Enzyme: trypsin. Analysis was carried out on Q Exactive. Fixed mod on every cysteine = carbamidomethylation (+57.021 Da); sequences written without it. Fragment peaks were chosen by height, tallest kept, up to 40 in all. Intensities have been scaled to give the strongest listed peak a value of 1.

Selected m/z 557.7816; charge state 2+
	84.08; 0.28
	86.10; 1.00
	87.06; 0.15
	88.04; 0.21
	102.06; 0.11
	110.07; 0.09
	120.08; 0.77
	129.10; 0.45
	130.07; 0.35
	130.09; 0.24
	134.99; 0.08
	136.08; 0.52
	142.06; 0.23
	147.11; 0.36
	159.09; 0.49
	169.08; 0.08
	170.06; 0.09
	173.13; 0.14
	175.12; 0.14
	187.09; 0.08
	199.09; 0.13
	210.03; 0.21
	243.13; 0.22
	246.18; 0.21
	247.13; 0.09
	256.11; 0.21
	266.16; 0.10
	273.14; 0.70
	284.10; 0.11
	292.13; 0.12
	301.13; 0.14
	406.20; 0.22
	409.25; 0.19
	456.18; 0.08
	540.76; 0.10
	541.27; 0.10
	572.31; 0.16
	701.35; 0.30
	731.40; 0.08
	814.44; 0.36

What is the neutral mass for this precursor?
1113.549 Da, the result of (m/z minus 1.00728) times 2.

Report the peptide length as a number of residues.
Length: 8 residues.

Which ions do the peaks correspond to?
[(147.11, "y1 +K"), (246.18, "y2 +V"), (409.25, "y3 +Y"), (572.31, "y4 +Y"), (701.35, "y5 +E"), (814.44, "y6 +L"), (301.13, "b2 +NW"), (129.10, "y1-H2O"), (130.09, "y1-NH3"), (284.10, "b2-NH3"), (87.06, "a1"), (273.14, "a2"), (243.13, "int(LE)"), (406.20, "int(LEY)"), (456.18, "int(EYY)"), (84.08, "Imm-K-NH3"), (86.10, "Imm-L/I"), (102.06, "Imm-E"), (136.08, "Imm-Y"), (159.09, "Imm-W")]

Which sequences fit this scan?
1. NWLEYYVK - 99%